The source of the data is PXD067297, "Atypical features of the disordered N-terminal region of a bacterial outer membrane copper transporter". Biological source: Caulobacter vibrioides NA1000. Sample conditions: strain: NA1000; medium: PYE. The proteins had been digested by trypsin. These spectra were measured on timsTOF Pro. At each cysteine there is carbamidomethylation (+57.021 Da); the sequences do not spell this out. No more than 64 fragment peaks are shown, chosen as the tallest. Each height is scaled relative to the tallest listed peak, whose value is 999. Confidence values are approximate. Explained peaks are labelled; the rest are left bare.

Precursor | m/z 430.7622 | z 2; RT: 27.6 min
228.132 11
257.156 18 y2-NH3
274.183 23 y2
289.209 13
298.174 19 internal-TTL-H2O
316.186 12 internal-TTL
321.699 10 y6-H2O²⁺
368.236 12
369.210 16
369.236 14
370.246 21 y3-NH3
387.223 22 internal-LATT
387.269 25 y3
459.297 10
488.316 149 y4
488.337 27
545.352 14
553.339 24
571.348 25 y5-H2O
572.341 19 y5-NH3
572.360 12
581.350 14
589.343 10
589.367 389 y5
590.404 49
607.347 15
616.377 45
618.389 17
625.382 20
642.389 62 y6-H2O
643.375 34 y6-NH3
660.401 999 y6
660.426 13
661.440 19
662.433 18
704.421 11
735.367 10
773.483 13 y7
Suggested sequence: SLATTLVR (0.99)
Mods: none
Theoretical neutral mass: 859.5127 Da
Cleavages seen: 6 of 7
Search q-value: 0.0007
From protein: 2,3-bisphosphoglycerate-dependent phosphoglycerate mutase (gpmA, B8GYN6)
Location: 148-155
Species: Caulobacter vibrioides
Neutral mass: 859.510 Da
Cleavage: one end was not made by the enzyme